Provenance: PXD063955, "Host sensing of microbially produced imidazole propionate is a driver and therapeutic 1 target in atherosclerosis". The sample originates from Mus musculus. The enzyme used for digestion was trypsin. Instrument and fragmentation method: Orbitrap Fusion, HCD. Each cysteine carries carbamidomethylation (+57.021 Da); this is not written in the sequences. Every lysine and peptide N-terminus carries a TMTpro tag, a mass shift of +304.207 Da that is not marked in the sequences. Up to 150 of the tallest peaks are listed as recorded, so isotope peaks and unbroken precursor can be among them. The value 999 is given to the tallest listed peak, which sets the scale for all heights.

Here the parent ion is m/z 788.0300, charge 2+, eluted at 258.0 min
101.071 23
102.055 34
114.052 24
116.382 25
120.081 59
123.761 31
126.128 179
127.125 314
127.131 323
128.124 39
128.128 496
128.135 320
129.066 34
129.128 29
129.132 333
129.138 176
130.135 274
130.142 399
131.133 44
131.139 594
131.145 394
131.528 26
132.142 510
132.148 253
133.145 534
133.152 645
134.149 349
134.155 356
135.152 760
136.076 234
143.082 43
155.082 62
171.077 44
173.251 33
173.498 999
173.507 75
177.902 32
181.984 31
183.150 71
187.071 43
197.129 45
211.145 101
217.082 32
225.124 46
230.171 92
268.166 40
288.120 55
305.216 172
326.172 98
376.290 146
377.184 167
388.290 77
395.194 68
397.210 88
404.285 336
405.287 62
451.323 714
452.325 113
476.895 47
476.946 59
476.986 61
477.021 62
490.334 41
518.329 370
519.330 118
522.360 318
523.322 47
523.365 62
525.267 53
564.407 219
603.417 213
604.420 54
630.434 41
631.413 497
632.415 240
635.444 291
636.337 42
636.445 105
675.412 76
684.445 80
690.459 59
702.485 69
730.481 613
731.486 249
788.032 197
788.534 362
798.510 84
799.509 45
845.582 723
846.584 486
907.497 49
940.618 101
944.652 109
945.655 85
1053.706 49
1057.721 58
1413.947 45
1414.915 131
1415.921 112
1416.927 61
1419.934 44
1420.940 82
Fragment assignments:
y1 +K: 451.323
y2 +A: 522.360
y3 +I: 635.444
y5 +PL: 845.582
y6 +V: 944.652
b1 +V: 404.285
b2 +N: 518.329
b3 +I: 631.413
b4 +V: 730.481
b6 +PL: 940.618
b7 +I: 1053.706
a1: 376.290
a2: 490.334
a3: 603.417
a4: 702.485
p(2+): 788.032
internal PL-28: 183.150
internal VP: 197.129
internal PL: 211.145
intact tag: 305.216
tag reporter: 126.128
tag reporter: 127.125
tag reporter: 127.131
tag reporter: 128.124
tag reporter: 128.128
tag reporter: 128.135
tag reporter: 129.128
tag reporter: 129.132
tag reporter: 129.138
tag reporter: 130.135
tag reporter: 130.142
tag reporter: 131.133
tag reporter: 131.139
tag reporter: 131.145
tag reporter: 132.142
tag reporter: 132.148
tag reporter: 133.145
tag reporter: 133.152
tag reporter: 134.149
tag reporter: 134.155
tag reporter: 135.152
b1 iso1: 405.287
y1 iso1: 452.325
b2 iso1: 519.330
y2 iso1: 523.365
a3 iso1: 604.420
b3 iso1: 632.415
y3 iso1: 636.445
b4 iso1: 731.486
p(2+) iso1: 788.534
y5 iso1: 846.584
y6 iso1: 945.655
Assignment: VNIVPLIAK
Confidence: 0.95
Mods: only the fixed ones
Chemical formula: C62[13C]14H133N13[15N]4O17
Calculated mass: 1574.0416 Da
Mass error: +2.4 ppm
Observed mass: 1574.045 Da